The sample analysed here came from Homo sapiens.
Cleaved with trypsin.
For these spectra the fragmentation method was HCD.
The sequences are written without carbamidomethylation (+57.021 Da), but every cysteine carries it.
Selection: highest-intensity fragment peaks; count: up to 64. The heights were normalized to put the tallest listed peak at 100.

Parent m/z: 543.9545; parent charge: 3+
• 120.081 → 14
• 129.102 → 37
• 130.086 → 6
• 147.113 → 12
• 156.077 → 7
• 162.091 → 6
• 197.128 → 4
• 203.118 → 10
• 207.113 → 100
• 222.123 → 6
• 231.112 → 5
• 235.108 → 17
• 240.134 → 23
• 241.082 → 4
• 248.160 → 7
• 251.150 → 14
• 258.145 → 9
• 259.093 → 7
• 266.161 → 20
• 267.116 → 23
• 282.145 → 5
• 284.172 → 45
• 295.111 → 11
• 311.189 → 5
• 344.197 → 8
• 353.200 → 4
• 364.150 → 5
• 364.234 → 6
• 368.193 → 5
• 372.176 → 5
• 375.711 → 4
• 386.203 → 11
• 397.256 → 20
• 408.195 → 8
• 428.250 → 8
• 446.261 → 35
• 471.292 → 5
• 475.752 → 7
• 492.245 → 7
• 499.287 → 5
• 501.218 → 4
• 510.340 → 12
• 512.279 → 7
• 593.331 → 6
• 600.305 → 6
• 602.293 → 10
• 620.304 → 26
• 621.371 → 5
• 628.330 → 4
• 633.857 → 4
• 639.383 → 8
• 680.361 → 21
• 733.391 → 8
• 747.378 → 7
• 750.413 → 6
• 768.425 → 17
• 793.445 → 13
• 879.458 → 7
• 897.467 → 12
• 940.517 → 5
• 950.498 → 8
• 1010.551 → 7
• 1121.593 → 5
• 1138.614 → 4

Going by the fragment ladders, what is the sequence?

The precursor ion at m/z 543.9545 carries charge 3+, so its neutral mass is 1628.842 Da.

The y ladder begins at 19.018 (water plus a proton) and is read from the C-terminus:
y1 147.113: +128.095 = K
y2 284.172: +137.059 = H
y3 397.256: +113.084 = L/I
y4 510.340: +113.084 = L/I
y5 639.383: +129.043 = E
y6 768.425: +129.042 = E
y7 897.467: +129.042 = E
y8 1010.551: +113.084 = L/I
y9 1138.614: +128.063 = Q
The last y ion falls 491.23 short of MH+, which corresponds to a gap (residues unknown)

Take a proton (1.007) as the start and read the b series from the N-terminus:
b2 235.108: +234.101 = a gap, perhaps A + Y, or F + S, or H + P
b3 364.150: +129.042 = E
b4 492.245: +128.095 = K
b5 620.304: +128.059 = Q
b6 733.391: +113.087 = L/I

The steps fix {234.101}EKQLEEELLHK, where a mass stands for residues that they leave open. L stands for leucine or isoleucine, which have the same mass.

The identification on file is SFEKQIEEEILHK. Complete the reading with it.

SF accounts for the 234.101 gap (calc. 234.100).
The peptide's calculated mass is 1628.841 Da.

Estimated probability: 99%
Marked peaks:
120.081	immonium F
129.102	y1-H2O
130.086	y1-NH3
147.113	y1
207.113	a2
235.108	b2
240.134	internal EK-H2O
241.082	internal EE-H2O
251.150	internal LH
258.145	internal EK
259.093	internal EE
266.161	y2-H2O
284.172	y2
311.189	y5-H2O^2+
364.150	b3
364.234	internal ILH
368.193	internal EKQ-H2O
372.176	internal IEE
375.711	y6-H2O^2+
386.203	internal EKQ
397.256	y3
492.245	b4
499.287	internal EKQI
501.218	internal IEEE
510.340	y4
602.293	b5-H2O
620.304	b5
621.371	y5-H2O
633.857	y10^2+
639.383	y5
733.391	b6
750.413	y6-H2O
768.425	y6
879.458	y7-H2O
897.467	y7
1010.551	y8
1121.593	y9-NH3
1138.614	y9